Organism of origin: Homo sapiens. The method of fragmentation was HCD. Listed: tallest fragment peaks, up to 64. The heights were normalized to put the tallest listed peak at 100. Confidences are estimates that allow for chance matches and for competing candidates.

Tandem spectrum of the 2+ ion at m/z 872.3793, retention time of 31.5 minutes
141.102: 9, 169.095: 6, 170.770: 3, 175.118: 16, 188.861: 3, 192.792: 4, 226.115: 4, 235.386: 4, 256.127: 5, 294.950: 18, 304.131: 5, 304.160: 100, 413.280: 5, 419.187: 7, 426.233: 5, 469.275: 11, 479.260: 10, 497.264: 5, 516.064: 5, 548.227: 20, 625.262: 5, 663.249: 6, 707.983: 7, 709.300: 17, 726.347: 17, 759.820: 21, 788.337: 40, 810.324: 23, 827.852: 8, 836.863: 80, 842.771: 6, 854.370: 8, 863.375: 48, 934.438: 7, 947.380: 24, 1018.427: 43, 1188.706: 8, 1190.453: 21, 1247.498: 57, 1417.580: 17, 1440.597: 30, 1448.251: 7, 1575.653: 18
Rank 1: APGTGLGGDAHFDEDER
Estimated confidence: 99%
Modified residues: none; Elemental formula: C72H106N22O29; Precursor error: -3.2 ppm; Bonds covered: 14 of 16; Protein: Matrilysin (MMP7, P09237); Residues: 181-197; Species: Homo sapiens
Interpreted peaks:
175.118,y1
304.160,y2
419.187,y3
548.227,y4
663.249,y5
810.324,y6
947.380,y7
1018.427,y8
1190.453,y10
1247.498,y11
1417.580,y13
709.300,y13^2
759.820,y14^2
1575.653,y15
788.337,y15^2
836.863,y16^2
169.095,b2
226.115,b3
497.264,b6
726.347,b9
934.438,b11
1440.597,b15
827.852,y16-H2O^2
479.260,b6-H2O
141.102,a2
469.275,a6
863.375,p-H2O^2
256.127,int. PGT
426.233,int. PGTGL